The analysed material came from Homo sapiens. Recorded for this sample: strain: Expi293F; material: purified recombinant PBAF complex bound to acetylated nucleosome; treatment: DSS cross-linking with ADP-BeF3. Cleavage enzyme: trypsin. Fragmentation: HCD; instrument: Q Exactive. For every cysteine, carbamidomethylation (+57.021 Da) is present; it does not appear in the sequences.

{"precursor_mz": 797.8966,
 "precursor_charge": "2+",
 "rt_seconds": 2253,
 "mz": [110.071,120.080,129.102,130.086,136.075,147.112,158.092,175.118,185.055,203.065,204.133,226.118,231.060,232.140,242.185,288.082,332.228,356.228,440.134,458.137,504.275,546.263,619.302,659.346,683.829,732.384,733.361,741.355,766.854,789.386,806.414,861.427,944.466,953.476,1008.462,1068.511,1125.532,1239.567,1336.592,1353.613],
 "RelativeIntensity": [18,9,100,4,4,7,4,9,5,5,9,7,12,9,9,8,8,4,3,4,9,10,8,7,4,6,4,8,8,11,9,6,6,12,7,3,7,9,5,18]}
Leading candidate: LKNNGDFFIANEGR
Probability: 99%
Molecular formula: C70H107N21O22
Error: -7.1 ppm
Explained intensity: 36%
Protein's organism: Homo sapiens
Observed mass: 1593.779 Da
Stretches of unproven order: A10-E12
Marked peaks:
ion	m/z
y1 +R	175.118
y2 +G	232.140
y5 +ANE	546.263
y6 +I	659.346
y7 +F	806.414
y8 +F	953.476
y9 +D	1068.511
y10 +G	1125.532
y11 +N	1239.567
y12 +N	1353.613
y13++ +K	741.355
b2 +LK	242.185
b3 +N	356.228
b7	789.386
y1-NH3	158.092
y12-NH3	1336.592
immonium F	120.080
Looks chimeric with: DDGSTLM(ox)EIDGDKGK, charge 2, m/z 798.85; its peaks: y1 147.112, y2 204.133, b2 231.060, b3 288.082, y3 332.228, y5 504.275, y6 619.302, y7 732.384, y8 861.427, y9 1008.462